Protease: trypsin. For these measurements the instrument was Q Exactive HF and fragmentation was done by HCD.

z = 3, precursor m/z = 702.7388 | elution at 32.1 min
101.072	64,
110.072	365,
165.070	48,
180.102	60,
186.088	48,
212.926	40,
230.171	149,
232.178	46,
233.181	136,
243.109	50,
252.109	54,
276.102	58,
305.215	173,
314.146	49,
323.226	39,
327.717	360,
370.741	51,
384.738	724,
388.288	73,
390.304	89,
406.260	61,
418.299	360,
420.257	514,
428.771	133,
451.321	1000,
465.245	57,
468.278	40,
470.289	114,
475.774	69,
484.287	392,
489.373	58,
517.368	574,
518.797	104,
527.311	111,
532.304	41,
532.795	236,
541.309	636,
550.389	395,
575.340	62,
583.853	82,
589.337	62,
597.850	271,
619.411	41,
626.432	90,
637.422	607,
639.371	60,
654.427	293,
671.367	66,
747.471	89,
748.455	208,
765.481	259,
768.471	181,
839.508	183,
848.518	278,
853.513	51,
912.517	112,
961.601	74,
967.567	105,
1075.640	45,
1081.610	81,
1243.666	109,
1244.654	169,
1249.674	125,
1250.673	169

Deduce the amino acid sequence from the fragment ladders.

Precursor m/z 702.7388 at 3+ works out to 2105.195 Da neutral mass.

y ladder, starting at 19.018 for water plus a proton, read from the C-terminus:
y1 451.321: +432.303 = K(+304.21)
y2 550.389: +99.068 = V
y3 637.422: +87.033 = S
y4 765.481: +128.059 = Q
y5 912.517: +147.036 = M(+15.99)
The gap from the last y ion to the whole peptide (MH+) is 1193.68, which corresponds to an open gap

b fragments, read from the N-terminus, starting with one proton (1.007):
b1 418.299: +417.292 = L/I with the terminal +304.21
b2 517.368: +99.069 = V
b3 654.427: +137.059 = H
b4 768.471: +114.044 = N
b5 839.508: +71.037 = A
b6 967.567: +128.059 = Q
b7 1081.610: +114.043 = N

Across the two ladders, b 1081.610 to the complement of y 912.517: 113.08 = L/I

The peptide [TMTpro]-LVHNAQNLM[Oxidation]QSVK[TMTpro] is the match, with a theoretical mass of 2105.191 Da. The steps do not tell L from I, so the letters chosen there are not shown by the ladders.

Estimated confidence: near certain
Matched peaks:
101.072 → imm. Q
110.072 → imm. H
186.088 → internal NA
243.109 → internal QN
252.109 → internal HN
276.102 → internal M[Oxidation]Q
305.215 → intact tag
314.146 → internal NAQ
327.717 → b3++
384.738 → b4++
390.304 → a1
418.299 → b1
420.257 → b5++
451.321 → y1
475.774 → b6-NH3++
484.287 → b6++
489.373 → a2
517.368 → b2
532.304 → b7-H2O++
532.795 → b7-NH3++
541.309 → b7++
550.389 → y2
589.337 → b8-NH3++
597.850 → b8++
619.411 → y3-H2O
626.432 → a3
637.422 → y3
654.427 → b3
671.367 → b9++
747.471 → y4-H2O
748.455 → y4-NH3
765.481 → y4
768.471 → b4
839.508 → b5
848.518 → y5-CH4SO
912.517 → y5
961.601 → y6-CH4SO
967.567 → b6
1075.640 → y7-CH4SO
1081.610 → b7
1250.673 → y8-NH3